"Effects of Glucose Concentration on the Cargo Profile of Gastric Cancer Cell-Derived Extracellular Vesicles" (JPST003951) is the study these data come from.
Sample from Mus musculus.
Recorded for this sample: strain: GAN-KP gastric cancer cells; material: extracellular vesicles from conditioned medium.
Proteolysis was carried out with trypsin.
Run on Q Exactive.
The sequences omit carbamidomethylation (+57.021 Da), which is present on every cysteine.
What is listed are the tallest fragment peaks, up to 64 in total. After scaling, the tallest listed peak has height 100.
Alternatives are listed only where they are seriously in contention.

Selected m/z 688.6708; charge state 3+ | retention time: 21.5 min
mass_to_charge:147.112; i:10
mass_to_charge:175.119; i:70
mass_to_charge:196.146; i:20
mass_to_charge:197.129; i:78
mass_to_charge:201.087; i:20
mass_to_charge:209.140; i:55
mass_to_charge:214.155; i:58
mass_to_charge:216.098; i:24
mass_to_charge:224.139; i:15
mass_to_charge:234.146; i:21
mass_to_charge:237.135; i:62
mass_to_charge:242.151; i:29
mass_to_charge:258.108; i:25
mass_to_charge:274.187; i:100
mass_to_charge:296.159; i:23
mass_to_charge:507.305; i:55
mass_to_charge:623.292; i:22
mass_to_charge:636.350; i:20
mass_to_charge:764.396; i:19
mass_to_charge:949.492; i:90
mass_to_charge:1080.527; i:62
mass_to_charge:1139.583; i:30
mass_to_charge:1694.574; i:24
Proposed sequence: QLAEGASQQAMNAQEGFKR, probable, 90%
Modified residues: none | Molecular formula: C85H138N28O30S | Precursor error: +2.5 ppm | Share of listed intensity explained: 53% | Backbone bonds with an ion: 6 of 18 | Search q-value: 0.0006 | From protein: Laminin subunit beta-3 (Lamb3, Q61087) | Position in protein: 1058-1076 | Organism: Mus musculus
What each peak is:
mass_to_charge:147.112; i:10; annotation:unknown
mass_to_charge:175.119; i:70; annotation:y1
mass_to_charge:196.146; i:20; annotation:unknown
mass_to_charge:197.129; i:78; annotation:unknown
mass_to_charge:201.087; i:20; annotation:int. AE
mass_to_charge:209.140; i:55; annotation:unknown
mass_to_charge:214.155; i:58; annotation:a2
mass_to_charge:216.098; i:24; annotation:int. SQ
mass_to_charge:224.139; i:15; annotation:b2-H2O
mass_to_charge:234.146; i:21; annotation:unknown
mass_to_charge:237.135; i:62; annotation:unknown
mass_to_charge:242.151; i:29; annotation:b2
mass_to_charge:258.108; i:25; annotation:int. QE
mass_to_charge:274.187; i:100; annotation:unknown
mass_to_charge:296.159; i:23; annotation:b3-NH3
mass_to_charge:507.305; i:55; annotation:y4
mass_to_charge:623.292; i:22; annotation:unknown
mass_to_charge:636.350; i:20; annotation:y5
mass_to_charge:764.396; i:19; annotation:unknown
mass_to_charge:949.492; i:90; annotation:y8
mass_to_charge:1080.527; i:62; annotation:y9
mass_to_charge:1139.583; i:30; annotation:unknown
mass_to_charge:1694.574; i:24; annotation:unknown